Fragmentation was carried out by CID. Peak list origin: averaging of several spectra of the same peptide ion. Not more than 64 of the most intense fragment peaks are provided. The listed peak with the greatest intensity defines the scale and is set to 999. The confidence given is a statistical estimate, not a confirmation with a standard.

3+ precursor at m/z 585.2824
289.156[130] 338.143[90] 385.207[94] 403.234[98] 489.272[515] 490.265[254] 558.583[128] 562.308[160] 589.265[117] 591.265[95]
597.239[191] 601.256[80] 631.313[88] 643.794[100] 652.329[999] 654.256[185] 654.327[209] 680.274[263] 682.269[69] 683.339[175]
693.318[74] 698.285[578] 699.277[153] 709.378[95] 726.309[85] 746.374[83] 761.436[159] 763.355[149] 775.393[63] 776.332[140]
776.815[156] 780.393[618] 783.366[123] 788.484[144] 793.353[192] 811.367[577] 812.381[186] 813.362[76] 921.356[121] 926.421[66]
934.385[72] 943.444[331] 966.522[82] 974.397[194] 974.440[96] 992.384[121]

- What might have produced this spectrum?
  1) EHAVC(cam)TLYQYSLGGR (0.99)

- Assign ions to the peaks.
  y3 at 289.156, b3 at 338.143, y4-NH3 at 385.207, y5 at 489.272, b5 at 597.239, y6 at 652.329, b6-H2O at 680.274, b6 at 698.285, b6 13C at 699.277, y7-NH3 at 763.355, y7 at 780.393, a7 at 783.366, b7-H2O at 793.353, b7 at 811.367, b7 13C at 812.381, y8-NH3 at 926.421, y8 at 943.444, b8 at 974.440

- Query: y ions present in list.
  y3, y5, y6, y7 and y8.

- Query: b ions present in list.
  b3, b5, b6, b7 and b8.

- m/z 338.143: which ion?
  The peak at m/z 338.143 is b3: the first 3 residues (EHA), charge 1+.

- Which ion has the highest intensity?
  The peak at m/z 652.329 is the ion y6, which here means the last 6 residues (YSLGGR), charge 1+.